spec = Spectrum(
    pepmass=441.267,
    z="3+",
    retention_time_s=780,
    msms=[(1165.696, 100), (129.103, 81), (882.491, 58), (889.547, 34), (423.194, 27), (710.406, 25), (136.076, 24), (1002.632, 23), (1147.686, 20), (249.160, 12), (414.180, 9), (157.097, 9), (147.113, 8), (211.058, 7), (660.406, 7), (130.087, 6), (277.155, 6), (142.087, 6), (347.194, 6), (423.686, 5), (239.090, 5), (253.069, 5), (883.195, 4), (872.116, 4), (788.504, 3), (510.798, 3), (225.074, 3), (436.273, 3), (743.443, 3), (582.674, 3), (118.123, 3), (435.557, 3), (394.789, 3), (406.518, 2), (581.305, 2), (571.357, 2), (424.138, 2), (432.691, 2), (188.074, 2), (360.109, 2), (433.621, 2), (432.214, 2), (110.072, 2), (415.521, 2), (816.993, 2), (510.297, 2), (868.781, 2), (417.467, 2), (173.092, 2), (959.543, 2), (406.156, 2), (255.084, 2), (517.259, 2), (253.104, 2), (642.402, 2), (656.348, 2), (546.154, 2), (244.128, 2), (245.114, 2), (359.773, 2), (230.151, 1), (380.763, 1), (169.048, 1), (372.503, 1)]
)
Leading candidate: GVYLTKKEQKK
Confidence: 0.99
Cleavages seen: 6 of 10 | Protein match: U4/U6 small nuclear ribonucleoprotein Prp3 (PRPF3, O43395) | Organism: Homo sapiens | Observed mass: 1320.779 Da | Order taken from the database: G1-V2, K7-K10
Peak labels:
129.103 a2
130.087 y1-NH3
136.076 imm Y
147.113 y1
157.097 b2
230.151 int TK
249.160 int YL-CO
277.155 int YL
436.273 y7-H2O 2+
660.406 y5
788.504 y6
889.547 y7
1002.632 y8
1147.686 y9-H2O
1165.696 y9

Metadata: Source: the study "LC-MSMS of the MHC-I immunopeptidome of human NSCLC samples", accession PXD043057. The sample derives from Homo sapiens. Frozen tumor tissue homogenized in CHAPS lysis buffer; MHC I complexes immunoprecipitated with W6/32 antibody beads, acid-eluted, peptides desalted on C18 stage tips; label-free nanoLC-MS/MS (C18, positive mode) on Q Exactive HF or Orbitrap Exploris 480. The peptides went into the measurement without being digested by a protease.